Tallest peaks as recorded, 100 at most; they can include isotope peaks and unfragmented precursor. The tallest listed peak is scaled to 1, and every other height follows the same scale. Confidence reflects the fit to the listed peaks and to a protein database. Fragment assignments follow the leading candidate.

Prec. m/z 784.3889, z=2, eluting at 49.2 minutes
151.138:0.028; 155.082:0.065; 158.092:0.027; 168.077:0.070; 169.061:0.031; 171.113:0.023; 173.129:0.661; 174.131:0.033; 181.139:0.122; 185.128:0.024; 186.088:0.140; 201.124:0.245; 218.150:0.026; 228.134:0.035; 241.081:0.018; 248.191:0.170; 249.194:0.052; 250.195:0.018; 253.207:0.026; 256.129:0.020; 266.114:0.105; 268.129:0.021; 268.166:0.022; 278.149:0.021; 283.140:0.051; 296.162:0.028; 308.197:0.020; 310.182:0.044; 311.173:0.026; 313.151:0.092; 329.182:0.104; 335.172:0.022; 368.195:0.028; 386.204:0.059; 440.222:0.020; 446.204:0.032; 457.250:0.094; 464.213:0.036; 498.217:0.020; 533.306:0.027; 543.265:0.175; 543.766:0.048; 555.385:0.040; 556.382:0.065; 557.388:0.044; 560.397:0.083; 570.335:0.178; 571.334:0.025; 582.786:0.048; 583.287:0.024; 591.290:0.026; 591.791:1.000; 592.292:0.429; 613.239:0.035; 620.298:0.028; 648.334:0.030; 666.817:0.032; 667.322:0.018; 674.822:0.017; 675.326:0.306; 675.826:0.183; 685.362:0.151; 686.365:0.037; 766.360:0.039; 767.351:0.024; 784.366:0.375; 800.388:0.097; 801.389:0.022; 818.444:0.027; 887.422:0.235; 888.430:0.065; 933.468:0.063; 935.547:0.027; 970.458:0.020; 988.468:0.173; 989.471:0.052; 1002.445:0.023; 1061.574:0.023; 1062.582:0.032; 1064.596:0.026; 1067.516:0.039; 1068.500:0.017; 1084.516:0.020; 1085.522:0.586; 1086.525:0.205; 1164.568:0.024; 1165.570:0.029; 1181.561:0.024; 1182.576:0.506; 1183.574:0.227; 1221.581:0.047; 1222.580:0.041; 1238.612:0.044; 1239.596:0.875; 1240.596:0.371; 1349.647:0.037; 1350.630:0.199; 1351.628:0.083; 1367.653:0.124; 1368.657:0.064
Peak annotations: [(181.139, "y1+"), (310.182, "y2+"), (457.250, "y3+"), (570.335, "y4+"), (685.362, "y5+"), (800.388, "y6+"), (887.422, "y7+"), (988.468, "y8+"), (1085.522, "y9+"), (543.265, "y9++"), (1182.576, "y10+"), (591.791, "y10++"), (1239.596, "y11+"), (620.298, "y11++"), (1367.653, "y12+"), (201.124, "b2+"), (329.182, "b3+"), (386.204, "b4+"), (440.222, "y3-NH3+"), (970.458, "y8-H2O+"), (1067.516, "y9-H2O+"), (1068.500, "y9-NH3+"), (1164.568, "y10-H2O+"), (582.786, "y10-H2O++"), (1221.581, "y11-H2O+"), (1349.647, "y12-H2O+"), (1350.630, "y12-NH3+"), (675.326, "y12-H2O++"), (311.173, "b3-H2O+"), (368.195, "b4-H2O+"), (173.129, "a2+"), (155.082, "internal GP"), (158.092, "internal QG-CO"), (186.088, "internal QG"), (228.134, "internal VQ"), (278.149, "internal PPT-H2O"), (283.140, "internal QGP"), (296.162, "internal PPT"), (498.217, "internal PPTSD"), (174.131, "a2+ 13C"), (543.766, "y9++ 13C"), (571.334, "y4+ 13C"), (583.287, "y10-H2O++ 13C"), (592.292, "y10++ 13C"), (675.826, "y12-H2O++ 13C"), (686.365, "y5+ 13C"), (801.389, "y6+ 13C"), (888.430, "y7+ 13C"), (989.471, "y8+ 13C"), (1086.525, "y9+ 13C"), (1165.570, "y10-H2O+ 13C"), (1183.574, "y10+ 13C"), (1222.580, "y11-H2O+ 13C"), (1240.596, "y11+ 13C"), (1351.628, "y12-NH3+ 13C"), (1368.657, "y12+ 13C")]
Shortlist:
1) TVQGPPTSDDIFER[Label:13C(6)] | 99%
Mods: a heavy SILAC label on R14; Theoretical neutral mass: 1566.7621 Da; Mass error: +0.7 ppm; Explained intensity: 81%; Cleavages seen: 12 of 13; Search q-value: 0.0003; Protein: Ornithine aminotransferase, mitochondrial (OAT, P04181); Location: 33-46; Observed mass: 1566.763 Da; Order not fixed by the main ion series: T1-V2

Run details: The sample was obtained from Homo sapiens. The sample: strain: HAP1; material: cells; dose: 5 µM; time: 4 hours; extract: diGly (ubiquitin remnant) peptide enrichment. Proteolysis was carried out with trypsin. MS2 spectra: HCD, acquired on Q Exactive Plus.